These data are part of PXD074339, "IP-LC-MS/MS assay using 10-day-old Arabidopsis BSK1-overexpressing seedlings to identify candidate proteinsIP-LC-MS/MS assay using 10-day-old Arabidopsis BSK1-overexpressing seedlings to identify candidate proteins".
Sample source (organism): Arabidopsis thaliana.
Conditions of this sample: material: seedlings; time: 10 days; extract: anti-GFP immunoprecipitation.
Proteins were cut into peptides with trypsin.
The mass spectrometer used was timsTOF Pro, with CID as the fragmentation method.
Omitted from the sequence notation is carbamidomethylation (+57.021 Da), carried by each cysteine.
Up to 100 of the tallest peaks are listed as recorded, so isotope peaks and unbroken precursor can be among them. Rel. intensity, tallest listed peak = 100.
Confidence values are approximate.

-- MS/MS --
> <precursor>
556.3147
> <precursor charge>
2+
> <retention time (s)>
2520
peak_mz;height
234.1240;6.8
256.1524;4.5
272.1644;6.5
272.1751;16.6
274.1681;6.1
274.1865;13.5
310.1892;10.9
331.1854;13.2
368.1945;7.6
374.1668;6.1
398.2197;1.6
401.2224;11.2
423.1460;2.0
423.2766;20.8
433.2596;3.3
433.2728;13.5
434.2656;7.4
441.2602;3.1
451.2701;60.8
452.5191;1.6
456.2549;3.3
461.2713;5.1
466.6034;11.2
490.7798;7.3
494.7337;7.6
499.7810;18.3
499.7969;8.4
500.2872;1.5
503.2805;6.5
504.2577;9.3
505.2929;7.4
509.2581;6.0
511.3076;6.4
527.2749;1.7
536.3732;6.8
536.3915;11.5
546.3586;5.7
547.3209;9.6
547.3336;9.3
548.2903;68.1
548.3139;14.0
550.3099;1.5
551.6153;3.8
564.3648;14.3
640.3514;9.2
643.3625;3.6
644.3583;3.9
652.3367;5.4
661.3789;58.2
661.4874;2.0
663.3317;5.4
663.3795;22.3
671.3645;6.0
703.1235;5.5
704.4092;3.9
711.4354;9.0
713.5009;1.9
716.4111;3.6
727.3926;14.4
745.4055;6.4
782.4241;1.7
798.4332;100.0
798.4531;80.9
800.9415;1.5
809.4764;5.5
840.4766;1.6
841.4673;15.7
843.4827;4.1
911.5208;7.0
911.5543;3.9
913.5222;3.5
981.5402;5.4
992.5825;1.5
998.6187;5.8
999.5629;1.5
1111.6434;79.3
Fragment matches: y2+ (272.1751) | y5++ (331.1854) | y3+ (401.2224) | a4+ (423.2766) | b4-H2O+ (433.2596) | b4+ (451.2701) | y7++ (456.2549) | y8-H2O++ (490.7798) | y8++ (499.7810) | y8++ isotope (500.2872) | internal LHIF (511.3076) | prec-H2O++ (547.3209) | y4+ (548.2903) | b5+ (564.3648) | y5-H2O+ (643.3625) | y5-NH3+ (644.3583) | y5+ (661.3789) | b6+ (711.4354) | y6+ (798.4332) | b7+ (840.4766) | y7+ (911.5208) | y8-NH3+ (981.5402) | prec+ (1111.6434)
Likeliest peptide: LSLHIFEPR, very strong, 99%
Monoisotopic mass: 1110.6186 Da
Explained intensity: 56%
Backbone bonds with an ion: 7 of 8
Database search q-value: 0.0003